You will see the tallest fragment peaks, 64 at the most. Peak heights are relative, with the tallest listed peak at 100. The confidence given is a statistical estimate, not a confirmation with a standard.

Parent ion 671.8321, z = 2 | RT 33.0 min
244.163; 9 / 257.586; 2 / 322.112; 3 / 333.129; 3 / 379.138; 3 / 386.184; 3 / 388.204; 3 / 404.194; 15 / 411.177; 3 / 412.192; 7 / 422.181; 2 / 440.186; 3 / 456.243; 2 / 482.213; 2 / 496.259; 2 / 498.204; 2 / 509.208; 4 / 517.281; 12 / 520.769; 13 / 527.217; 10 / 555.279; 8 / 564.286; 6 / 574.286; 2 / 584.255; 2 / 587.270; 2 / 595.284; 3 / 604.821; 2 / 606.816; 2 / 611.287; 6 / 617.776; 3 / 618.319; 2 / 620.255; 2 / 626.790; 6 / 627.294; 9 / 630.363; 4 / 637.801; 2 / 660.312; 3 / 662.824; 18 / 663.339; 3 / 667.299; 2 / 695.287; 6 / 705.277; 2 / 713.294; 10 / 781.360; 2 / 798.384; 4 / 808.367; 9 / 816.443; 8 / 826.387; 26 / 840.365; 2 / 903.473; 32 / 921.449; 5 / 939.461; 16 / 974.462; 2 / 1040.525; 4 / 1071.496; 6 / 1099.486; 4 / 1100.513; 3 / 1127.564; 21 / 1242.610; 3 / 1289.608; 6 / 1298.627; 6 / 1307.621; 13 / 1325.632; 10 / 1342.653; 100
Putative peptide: TNSHSWLLC(cam)PK 99%
Chemical formula: C59H91N17O17S
Theoretical neutral mass: 1341.6500 Da
Error: -0.2 ppm
Explained intensity: 75%
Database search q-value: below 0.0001
Order not fixed by the main ion series: T1-N2, P10-K11
Ions assigned:
| m/z | ion |
|---|---|
| 1342.653 | parent |
| 903.473 | y7 |
| 826.387 | b7 |
| 1127.564 | y9 |
| 662.824 | parent-H2O(2+) |
| 939.461 | b8 |
| 404.194 | y3 |
| 520.769 | y8(2+) |
| 517.281 | y4 |
| 713.294 | b6 |
| 527.217 | b5 |
| 244.163 | y2 |
| 808.367 | b7-H2O |
| 816.443 | y6 |
| 555.279 | y9-H2O(2+) |
| 412.192 | a4 |
| 1071.496 | a9 |
| 695.287 | b6-H2O |
| 564.286 | y9(2+) |
| 921.449 | b8-H2O |
| 630.363 | y5 |
| 798.384 | a7 |
| 1099.486 | b9 |
| 1040.525 | y8 |
| 509.208 | b5-H2O |
| 411.177 | int HSW |
| 440.186 | b4 |
| 386.184 | y3-H2O |
| 498.204 | int SHSW |
| 422.181 | b4-H2O |

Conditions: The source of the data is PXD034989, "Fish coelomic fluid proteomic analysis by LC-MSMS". The digest was prepared with trypsin. Source instrument: timsTOF Pro.